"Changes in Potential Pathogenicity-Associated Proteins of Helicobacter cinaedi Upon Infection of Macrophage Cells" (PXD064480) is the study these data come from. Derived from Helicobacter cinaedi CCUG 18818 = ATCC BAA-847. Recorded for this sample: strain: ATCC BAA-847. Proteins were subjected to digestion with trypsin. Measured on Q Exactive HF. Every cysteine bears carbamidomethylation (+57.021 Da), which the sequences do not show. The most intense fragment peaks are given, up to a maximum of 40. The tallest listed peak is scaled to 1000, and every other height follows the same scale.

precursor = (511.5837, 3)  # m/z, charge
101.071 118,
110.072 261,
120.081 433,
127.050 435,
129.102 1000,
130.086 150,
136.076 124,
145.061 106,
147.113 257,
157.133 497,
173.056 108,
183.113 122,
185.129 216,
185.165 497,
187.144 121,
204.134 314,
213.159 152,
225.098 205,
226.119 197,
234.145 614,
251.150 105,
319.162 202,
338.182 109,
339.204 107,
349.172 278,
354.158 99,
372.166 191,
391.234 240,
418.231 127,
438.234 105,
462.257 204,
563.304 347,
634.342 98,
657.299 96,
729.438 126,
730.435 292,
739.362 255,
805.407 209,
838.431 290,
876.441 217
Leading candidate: GDFSHLAGGGATLDSK (99%)
Modifications: none
Formula: C65H101N19O24
Error: +1.7 ppm
Intensity explained: 50%
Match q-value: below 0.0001
Taxon: Helicobacter cinaedi
Measured neutral mass: 1531.729 Da
Stretches of unproven order: G1-D2, F3-L6
Explained peaks:
imm H: 110.072
imm F: 120.081
y1-H2O: 129.102
y1-NH3: 130.086
a2: 145.061
y1: 147.113
b2: 173.056
y2: 234.145
int. SHL: 338.182
y3: 349.172
int. FSH-H2O: 354.158
int. FSH: 372.166
y4: 462.257
y5: 563.304
y6: 634.342
b6: 657.299
y9: 805.407
y10: 876.441